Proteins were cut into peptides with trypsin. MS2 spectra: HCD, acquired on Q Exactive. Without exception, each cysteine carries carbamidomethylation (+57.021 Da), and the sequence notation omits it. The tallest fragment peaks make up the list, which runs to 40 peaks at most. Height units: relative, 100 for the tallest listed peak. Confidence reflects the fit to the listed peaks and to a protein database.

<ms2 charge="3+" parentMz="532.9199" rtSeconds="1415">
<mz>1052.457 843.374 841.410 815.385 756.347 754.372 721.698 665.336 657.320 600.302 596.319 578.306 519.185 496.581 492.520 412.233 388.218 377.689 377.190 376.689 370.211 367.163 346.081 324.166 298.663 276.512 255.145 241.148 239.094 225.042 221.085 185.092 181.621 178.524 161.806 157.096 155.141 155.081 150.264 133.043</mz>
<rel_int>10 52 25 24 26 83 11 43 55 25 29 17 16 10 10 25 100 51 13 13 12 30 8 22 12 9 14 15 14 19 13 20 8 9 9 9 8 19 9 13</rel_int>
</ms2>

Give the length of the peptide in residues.
It contains 16 residues.

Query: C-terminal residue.
K, lysine.

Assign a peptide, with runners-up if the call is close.
ARPSPSCSPGPDPSGK (0.99)

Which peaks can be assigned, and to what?
| m/z | ion |
|---|---|
| 388.218 | y4 |
| 600.302 | y6 |
| 657.320 | y7 |
| 754.372 | y8 |
| 377.689 | y8(2+) |
| 841.410 | y9 |
| 412.233 | b4 |
| 255.145 | b5(2+) |
| 596.319 | b6 |
| 298.663 | b6(2+) |
| 756.347 | b7 |
| 843.374 | b8 |
| 370.211 | y4-H2O |
| 578.306 | b6-H2O |
| 815.385 | a8 |
| 155.081 | int. PG |
| 157.096 | int. PS-CO |
| 185.092 | int. PS |
| 367.163 | int. PGPD |
| 133.043 | C(cam) immonium |

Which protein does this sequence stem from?
Carboxypeptidase Z (Cpz, Q8R4V4), residues 21 to 36.

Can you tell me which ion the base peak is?
m/z 388.218 is identified as y4, representing the last 4 residues (PSGK), charge 1+.